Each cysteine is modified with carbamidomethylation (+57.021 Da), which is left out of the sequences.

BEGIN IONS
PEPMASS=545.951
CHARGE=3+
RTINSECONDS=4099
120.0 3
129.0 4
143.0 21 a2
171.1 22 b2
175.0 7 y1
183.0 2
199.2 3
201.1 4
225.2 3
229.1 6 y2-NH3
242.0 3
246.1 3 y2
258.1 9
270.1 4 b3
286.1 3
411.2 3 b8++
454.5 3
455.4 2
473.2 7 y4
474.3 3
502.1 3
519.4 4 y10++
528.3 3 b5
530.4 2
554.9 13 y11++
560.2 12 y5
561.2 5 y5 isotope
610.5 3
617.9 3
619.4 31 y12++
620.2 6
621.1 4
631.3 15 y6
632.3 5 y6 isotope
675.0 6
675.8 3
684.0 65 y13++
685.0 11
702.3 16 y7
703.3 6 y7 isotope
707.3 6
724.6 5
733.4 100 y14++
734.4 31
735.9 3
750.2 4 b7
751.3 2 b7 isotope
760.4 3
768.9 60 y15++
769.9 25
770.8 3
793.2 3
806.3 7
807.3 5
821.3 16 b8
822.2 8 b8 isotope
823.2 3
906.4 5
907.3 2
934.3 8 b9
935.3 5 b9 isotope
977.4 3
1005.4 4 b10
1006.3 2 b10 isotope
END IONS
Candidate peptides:
- VAVEEAEALAASNLAR plus a sodium ion in place of a proton (+21.982 Da), site not determined | highly likely

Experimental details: The sample under study is from Exaiptasia diaphana. Experimental condition: material: host tissue fraction (symbionts removed). The protease here was trypsin. Instrument: Orbitrap Fusion Lumos, HCD. Low-resolution MS/MS; allow 0.5 m/z on fragment masses.